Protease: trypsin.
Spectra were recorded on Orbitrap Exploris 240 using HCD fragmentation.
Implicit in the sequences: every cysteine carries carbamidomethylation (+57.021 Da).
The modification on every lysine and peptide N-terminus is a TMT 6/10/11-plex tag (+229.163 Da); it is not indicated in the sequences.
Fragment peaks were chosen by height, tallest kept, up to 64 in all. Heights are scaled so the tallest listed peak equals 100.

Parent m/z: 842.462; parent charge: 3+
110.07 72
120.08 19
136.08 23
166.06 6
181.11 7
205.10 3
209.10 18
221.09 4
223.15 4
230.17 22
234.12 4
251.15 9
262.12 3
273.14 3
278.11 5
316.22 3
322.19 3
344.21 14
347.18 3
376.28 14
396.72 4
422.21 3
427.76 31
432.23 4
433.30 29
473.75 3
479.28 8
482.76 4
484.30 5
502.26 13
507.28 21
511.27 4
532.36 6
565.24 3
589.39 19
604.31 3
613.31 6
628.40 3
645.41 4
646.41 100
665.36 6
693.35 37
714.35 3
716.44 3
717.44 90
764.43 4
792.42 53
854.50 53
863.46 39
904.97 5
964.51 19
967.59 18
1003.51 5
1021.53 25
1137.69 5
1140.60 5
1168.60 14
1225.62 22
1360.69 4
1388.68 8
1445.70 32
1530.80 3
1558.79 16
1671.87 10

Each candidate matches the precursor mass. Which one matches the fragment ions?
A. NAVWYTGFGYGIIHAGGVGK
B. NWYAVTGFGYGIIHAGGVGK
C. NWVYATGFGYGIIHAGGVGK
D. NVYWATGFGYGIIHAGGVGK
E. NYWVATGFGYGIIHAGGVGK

Answer: E
Matched b and y ion counts: 22 for A, 23 for B, 23 for C, 23 for D and 25 for E.

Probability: 99%
Annotation: y5 at 646.41, y6 at 717.44, immonium H at 110.07, y7 at 854.50, b4 at 792.42, b5 at 863.46, b3 at 693.35, b11 at 1445.70, y7++ at 427.76, y2 at 433.30, b7 at 1021.53, immonium Y at 136.08, b9 at 1225.62, cleaved tag at 230.17, b2 at 507.28, y4 at 589.39, b6 at 964.51, immonium F at 120.08, y8 at 967.59, int. HA at 209.10, b12 at 1558.79, b8 at 1168.60, b1 at 344.21, y1 at 376.28, b13 at 1671.87, int. IH at 251.15, a2 at 479.28, b10 at 1388.68, int. HA-CO at 181.11, y3 at 532.36, a3 at 665.36, y10 at 1137.69, b7-H2O at 1003.51, b14++ at 904.97, a8 at 1140.60, int. GYG at 278.11, y8++ at 484.30, a10 at 1360.69, int. IH-CO at 223.15, a4 at 764.43, int. GY at 221.09, a12 at 1530.80, int. IHA at 322.19, a1 at 316.22, int. GF at 205.10, int. GFG at 262.12